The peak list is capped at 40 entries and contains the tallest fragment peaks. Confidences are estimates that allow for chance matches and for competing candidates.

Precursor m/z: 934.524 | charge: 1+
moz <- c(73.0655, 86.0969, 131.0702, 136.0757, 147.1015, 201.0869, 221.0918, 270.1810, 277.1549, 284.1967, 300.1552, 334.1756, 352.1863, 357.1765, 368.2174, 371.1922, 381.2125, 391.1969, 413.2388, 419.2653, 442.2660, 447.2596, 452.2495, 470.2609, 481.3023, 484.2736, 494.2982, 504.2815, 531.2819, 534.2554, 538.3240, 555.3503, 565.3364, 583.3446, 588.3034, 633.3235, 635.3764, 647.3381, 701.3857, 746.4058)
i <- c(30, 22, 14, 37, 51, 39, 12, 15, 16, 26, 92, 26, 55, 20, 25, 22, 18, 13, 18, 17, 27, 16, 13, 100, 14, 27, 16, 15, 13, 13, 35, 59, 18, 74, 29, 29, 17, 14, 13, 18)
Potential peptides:
1) AEVLGLYGL: very strong
PTMs: none
Chemical formula: C44H71N9O13
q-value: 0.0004
Organism: Homo sapiens
Stretches of unproven order: A1-E2, G8-L9
Ion assignments: 86.0969 is imm. L/I, 136.0757 is imm. Y, 201.0869 is b2, 221.0918 is int. YG, 270.1810 is int. VLG, 277.1549 is int. LY, 284.1967 is int. LGL, 300.1552 is b3, 334.1756 is y3-18, 352.1863 is y3, 391.1969 is int. GLYG, 413.2388 is b4, 442.2660 is a5, 447.2596 is y4-18, 452.2495 is b5-18, 470.2609 is b5, 555.3503 is a6, 565.3364 is b6-18, 583.3446 is b6, 635.3764 is y6, 746.4058 is b7

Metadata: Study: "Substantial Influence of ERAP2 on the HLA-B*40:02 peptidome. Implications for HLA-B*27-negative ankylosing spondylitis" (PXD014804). The sample was prepared from Homo sapiens. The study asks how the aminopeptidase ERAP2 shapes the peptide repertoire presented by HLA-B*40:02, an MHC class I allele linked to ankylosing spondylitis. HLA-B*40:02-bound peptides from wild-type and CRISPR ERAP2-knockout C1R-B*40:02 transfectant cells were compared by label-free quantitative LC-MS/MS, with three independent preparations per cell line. The spectra come from peptides that were not subjected to protease digestion. Note that the data were acquired on Q Exactive with HCD fragmentation.